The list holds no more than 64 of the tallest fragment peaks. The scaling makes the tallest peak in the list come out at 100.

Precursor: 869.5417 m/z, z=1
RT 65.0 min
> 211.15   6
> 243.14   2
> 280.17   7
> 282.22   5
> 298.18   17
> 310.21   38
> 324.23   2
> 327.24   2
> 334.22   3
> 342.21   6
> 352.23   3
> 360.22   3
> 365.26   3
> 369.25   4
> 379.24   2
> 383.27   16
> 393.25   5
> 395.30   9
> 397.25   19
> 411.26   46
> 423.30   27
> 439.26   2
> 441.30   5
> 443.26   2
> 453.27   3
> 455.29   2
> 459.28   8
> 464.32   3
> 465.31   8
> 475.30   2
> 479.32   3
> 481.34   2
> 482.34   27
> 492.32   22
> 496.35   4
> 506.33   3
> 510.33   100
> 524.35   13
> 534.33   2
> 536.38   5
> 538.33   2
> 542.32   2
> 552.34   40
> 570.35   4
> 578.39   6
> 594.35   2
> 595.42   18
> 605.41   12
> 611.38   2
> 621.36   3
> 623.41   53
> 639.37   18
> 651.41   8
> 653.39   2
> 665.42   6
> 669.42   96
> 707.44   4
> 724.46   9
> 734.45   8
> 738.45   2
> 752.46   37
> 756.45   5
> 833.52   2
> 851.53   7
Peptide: LSPLVLEV
Confidence: near certain, 99%
Precursor error: +8.6 ppm
Explained intensity: 81%
Cleavages seen: 7 of 7
Protein: Keratin, type II cytoskeletal 8 (KRT8, P05787)
Protein positions: 73-80
Precursor neutral mass: 868.534 Da
Peak annotations:
- 211.15: int(PL)
- 243.14: int(LE)
- 298.18: b3+
- 310.21: int(PLV)
- 342.21: y3-H2O+
- 360.22: y3+
- 383.27: a4+
- 393.25: b4-H2O+
- 397.25: int(SPLV)
- 411.26: b4+
- 423.30: int(PLVL)
- 455.29: int(LVLE)
- 459.28: y4+
- 482.34: a5+
- 492.32: b5-H2O+
- 510.33: b5+
- 552.34: int(PLVLE)
- 595.42: a6+
- 605.41: b6-H2O+
- 623.41: b6+
- 651.41: y6-H2O+
- 669.42: y6+
- 724.46: a7+
- 734.45: b7-H2O+
- 738.45: y7-H2O+
- 752.46: b7+
- 756.45: y7+
- 851.53: parent-H2O+

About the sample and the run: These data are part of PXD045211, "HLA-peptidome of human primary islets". Derived from Homo sapiens. Sample conditions: material: pancreatic islets; clinical group: non-diabetic donor; treatment: none (untreated); extract: HLA class I-bound peptides (W6/32 immunoprecipitation). Undigested sample; no protease applied. For these measurements the instrument was timsTOF SCP.